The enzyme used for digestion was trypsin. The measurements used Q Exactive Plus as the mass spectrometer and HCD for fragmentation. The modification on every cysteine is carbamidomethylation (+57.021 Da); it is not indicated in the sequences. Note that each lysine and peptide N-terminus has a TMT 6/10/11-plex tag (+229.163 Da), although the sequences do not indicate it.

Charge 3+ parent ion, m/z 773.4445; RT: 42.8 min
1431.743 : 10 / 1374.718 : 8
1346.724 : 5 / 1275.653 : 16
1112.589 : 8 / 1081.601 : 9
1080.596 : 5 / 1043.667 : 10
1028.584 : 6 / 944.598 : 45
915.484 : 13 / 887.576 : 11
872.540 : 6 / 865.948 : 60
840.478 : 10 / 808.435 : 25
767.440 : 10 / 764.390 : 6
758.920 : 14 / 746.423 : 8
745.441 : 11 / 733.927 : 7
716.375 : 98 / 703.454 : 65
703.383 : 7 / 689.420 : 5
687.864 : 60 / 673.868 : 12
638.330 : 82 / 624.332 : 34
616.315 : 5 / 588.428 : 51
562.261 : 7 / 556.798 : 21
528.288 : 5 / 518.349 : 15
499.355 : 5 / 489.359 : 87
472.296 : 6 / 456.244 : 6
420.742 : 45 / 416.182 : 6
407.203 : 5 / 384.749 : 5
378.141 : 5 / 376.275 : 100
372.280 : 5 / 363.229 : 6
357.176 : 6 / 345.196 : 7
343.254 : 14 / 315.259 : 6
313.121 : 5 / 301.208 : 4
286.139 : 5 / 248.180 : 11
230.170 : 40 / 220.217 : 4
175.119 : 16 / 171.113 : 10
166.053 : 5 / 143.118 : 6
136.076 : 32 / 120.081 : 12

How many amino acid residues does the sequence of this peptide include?
Number of residues: 17.

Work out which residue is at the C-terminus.
Lysine (K).

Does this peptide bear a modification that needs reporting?
No modifications to list.

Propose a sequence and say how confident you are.
IRPEDQSGYVGLADVIK
Estimated confidence: firm, 99%

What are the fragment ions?
136.076 = imm. Y; 143.118 = int(GL-CO); 171.113 = int(GL); 230.170 = intact tag; 286.139 = int(ADV); 315.259 = a1; 343.254 = b1; 357.176 = int(GLAD); 363.229 = b4++; 376.275 = y1; 420.742 = b5++; 489.359 = y2; 499.355 = b2; 528.288 = b7++; 556.798 = b8++; 588.428 = y3; 638.330 = b9++; 687.864 = b10++; 703.454 = y4; 716.375 = b11++; 767.440 = p-H2O+++; 808.435 = b13++; 840.478 = b5; 865.948 = b14++; 887.576 = y6; 915.484 = b15++; 944.598 = y7; 1043.667 = y8; 1112.589 = b8; 1275.653 = b9; 1346.724 = a10; 1374.718 = b10; 1431.743 = b11

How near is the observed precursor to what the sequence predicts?
Using the theoretical m/z of 773.4422, one obtains an error of +3.0 ppm.

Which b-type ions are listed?
b1, b2, b4, b5, b7, b8, b9, b10, b11, b13, b14 and b15.

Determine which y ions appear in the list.
y1, y2, y3, y4, y6, y7 and y8.